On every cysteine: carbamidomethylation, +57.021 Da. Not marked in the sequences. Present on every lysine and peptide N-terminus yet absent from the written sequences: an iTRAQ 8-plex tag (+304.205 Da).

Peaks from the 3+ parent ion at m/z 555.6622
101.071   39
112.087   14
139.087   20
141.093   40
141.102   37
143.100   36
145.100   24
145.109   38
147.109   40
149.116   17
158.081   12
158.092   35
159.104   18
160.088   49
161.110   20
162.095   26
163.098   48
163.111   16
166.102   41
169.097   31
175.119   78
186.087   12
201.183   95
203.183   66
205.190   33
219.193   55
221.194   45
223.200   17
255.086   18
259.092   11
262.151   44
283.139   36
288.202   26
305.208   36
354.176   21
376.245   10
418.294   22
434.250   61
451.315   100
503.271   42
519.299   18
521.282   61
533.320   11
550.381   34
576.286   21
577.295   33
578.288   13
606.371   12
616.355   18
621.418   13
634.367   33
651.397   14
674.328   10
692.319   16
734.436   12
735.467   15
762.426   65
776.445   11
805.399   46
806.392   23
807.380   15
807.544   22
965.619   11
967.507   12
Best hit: ESLQPANAVK (very high, 99%)
Modifications: only the fixed ones
Formula: C59[13C]14H125N19[15N]2O22
Explained intensity: 30%
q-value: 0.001
Protein: Uncharacterized protein (MAE_58990, B0JJ13)
Location: 231-240
Organism: Microcystis aeruginosa
Observed mass: 1663.965 Da
Order not fixed by the main ion series: P5-A6
Peak annotations: 451.315 -> y1+, 550.381 -> y2+, 621.418 -> y3+, 735.467 -> y4+, 434.250 -> b1+, 521.282 -> b2+, 634.367 -> b3+, 762.426 -> b4+, 503.271 -> b2-H2O+, 616.355 -> b3-H2O+, 606.371 -> a3+, 283.139 -> int PAN, 354.176 -> int PANA, 101.071 -> immonium Q, 305.208 -> cleaved tag

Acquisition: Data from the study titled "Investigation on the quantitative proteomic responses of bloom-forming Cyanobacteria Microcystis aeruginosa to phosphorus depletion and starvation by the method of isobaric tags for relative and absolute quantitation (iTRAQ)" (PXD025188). The sample was prepared from Microcystis aeruginosa. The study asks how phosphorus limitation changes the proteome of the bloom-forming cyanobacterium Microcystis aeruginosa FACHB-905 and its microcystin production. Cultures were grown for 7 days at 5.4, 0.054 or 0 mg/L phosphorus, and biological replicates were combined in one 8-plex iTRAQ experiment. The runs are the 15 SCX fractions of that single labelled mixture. Sample conditions: strain: FACHB-905; material: cells; medium: BG-11 with varied phosphorus; time: 7 days; mixed conditions: phosphorus 5.4 mg/L (2 replicates), 0.054 mg/L (3 replicates), 0 mg/L (3 replicates); fraction: SCX fraction 6. Peptides were generated by digestion with trypsin. How were the spectra acquired? On Q Exactive HF, using HCD.